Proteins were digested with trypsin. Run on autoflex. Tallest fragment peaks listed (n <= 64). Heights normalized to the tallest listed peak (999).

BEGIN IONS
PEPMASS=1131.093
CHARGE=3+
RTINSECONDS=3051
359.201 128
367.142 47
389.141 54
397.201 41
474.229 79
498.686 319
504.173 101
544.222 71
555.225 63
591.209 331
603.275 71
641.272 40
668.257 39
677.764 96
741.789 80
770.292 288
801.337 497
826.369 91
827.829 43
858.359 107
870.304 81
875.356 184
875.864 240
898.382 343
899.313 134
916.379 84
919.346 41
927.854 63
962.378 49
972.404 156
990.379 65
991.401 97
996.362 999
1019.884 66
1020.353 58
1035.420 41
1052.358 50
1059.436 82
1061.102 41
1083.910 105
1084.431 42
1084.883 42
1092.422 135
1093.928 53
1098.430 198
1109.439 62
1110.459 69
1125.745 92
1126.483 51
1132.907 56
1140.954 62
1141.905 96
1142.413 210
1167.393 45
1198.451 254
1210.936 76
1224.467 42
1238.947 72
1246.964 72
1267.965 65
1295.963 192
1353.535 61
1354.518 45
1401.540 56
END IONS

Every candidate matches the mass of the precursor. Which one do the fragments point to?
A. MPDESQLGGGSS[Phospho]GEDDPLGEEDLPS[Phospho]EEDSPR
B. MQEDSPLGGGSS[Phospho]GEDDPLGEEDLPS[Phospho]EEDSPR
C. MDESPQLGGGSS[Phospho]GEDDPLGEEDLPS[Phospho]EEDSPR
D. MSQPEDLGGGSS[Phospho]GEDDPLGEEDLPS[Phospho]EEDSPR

Choose B, MQEDSPLGGGSS[Phospho]GEDDPLGEEDLPS[Phospho]EEDSPR. The b and y ions that match come to 20 for A, 22 for B, 20 for C and 20 for D.

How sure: 0.85
Not ruled out: MQEDSPLGGGS[Phospho]SGEDDPLGEEDLPS[Phospho]EEDSPR (0.15)
Marked peaks, assuming the first: 359.201 is y(3) | 474.229 is y(4) | 603.275 is y(5) | 899.313 is y(7) | 996.362 is y(8) | 498.686 is y(8)(2+) | 1109.439 is y(9) | 555.225 is y(9)(2+) | 1224.467 is y(10) | 1353.535 is y(11) | 741.789 is y(12)(2+) | 770.292 is y(13)(2+) | 875.356 is y(15)(2+) | 990.379 is y(17)(2+) | 1238.947 is y(22)(2+) | 1295.963 is y(24)(2+) | 389.141 is b(3) | 504.173 is b(4) | 591.209 is b(5) | 801.337 is b(7) | 858.359 is b(8) | 972.404 is b(10) | 1059.436 is b(11) | 898.382 is y(8)-H3PO4 | 1092.422 is y(9)-NH3 | 1126.483 is y(10)-H3PO4 | 668.257 is y(11)-H2O(2+) | 826.369 is y(15)-H3PO4(2+) | 1246.964 is y(24)-H3PO4(2+) | 1098.430 is precursor-H3PO4(3+) | 641.272 is internal PLGEED | 875.864 is y(15)(2+) M+1